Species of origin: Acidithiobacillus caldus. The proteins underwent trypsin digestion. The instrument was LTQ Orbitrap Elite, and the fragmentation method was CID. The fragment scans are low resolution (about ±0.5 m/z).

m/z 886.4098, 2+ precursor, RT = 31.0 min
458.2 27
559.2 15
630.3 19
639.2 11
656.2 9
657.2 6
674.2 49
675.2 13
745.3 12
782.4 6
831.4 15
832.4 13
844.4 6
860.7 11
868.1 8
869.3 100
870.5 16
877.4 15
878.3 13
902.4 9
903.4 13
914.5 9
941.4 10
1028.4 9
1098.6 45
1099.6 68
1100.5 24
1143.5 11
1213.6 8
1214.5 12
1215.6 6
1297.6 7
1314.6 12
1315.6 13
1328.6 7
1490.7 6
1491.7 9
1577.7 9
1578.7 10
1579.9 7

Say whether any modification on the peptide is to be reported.
No, none.

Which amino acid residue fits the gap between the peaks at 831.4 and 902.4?
A gap of 71.0 fits alanine (A), residue mass 71.0.

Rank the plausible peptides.
GHSYNDPVASNATPEGR [99%]

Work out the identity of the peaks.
[(458.2, "y4"), (630.3, "y6 +AT"), (831.4, "y8 +SN"), (902.4, "y9 +A"), (1098.6, "y11 +PV"), (1490.7, "y14 +YND"), (1577.7, "y15 +S"), (674.2, "b6"), (941.4, "b9 +PVA"), (1028.4, "b10 +S"), (1314.6, "b13 +NAT"), (656.2, "b6-H2O"), (1297.6, "b13-NH3"), (559.2, "b5 or y5"), (877.4, "precursor-H2O++"), (675.2, "b6 iso1"), (1578.7, "y15 iso1")]

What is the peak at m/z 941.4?
The signal at m/z 941.4 corresponds to b9, namely the first 9 residues (GHSYNDPVA), charge 1+.

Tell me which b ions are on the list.
b6, b9, b10 and b13.